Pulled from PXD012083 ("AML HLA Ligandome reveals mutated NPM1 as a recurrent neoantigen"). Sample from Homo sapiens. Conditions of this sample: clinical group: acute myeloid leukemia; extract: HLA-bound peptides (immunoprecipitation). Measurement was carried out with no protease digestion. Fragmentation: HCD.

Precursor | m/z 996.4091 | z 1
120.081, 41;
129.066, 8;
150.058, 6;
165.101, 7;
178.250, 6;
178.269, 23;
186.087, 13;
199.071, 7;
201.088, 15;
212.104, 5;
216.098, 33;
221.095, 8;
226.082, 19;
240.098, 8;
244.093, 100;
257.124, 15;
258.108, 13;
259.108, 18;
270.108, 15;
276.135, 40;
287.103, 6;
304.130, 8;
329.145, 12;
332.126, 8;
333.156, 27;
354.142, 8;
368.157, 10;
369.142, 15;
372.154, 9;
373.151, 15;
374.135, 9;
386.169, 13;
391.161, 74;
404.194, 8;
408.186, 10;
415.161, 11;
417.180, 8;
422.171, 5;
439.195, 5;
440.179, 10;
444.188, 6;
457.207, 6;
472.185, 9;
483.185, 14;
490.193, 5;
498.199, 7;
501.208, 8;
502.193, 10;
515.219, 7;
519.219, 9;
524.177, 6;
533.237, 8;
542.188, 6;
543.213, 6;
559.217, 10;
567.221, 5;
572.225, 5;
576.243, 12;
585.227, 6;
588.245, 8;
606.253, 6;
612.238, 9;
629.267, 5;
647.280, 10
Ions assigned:
- 150.058: y1+
- 221.095: y2+
- 606.253: y6+
- 244.093: b2+
- 391.161: b3+
- 519.219: b4+
- 576.243: b5+
- 647.280: b6+
- 332.126: y3-H2O+
- 588.245: y6-H2O+
- 501.208: b4-H2O+
- 502.193: b4-NH3+
- 559.217: b5-NH3+
- 629.267: b6-H2O+
- 216.098: a2+
- 240.098: int(GAE-H2O)
- 257.124: int(QGA)
- 258.108: int(GAE)
- 329.145: int(GAEA)
- 333.156: int(FQG)
- 386.169: int(QGAE)
- 404.194: int(FQGA)
- 120.081: immonium F
Top candidate: NEFQGAEAM, probability 0.99
Modifications: none
Mass error: -0.0 ppm
Matched intensity: 52%
Cleavages seen: 7 of 8
Species: Homo sapiens
Residues the ladder does not order: N1-E2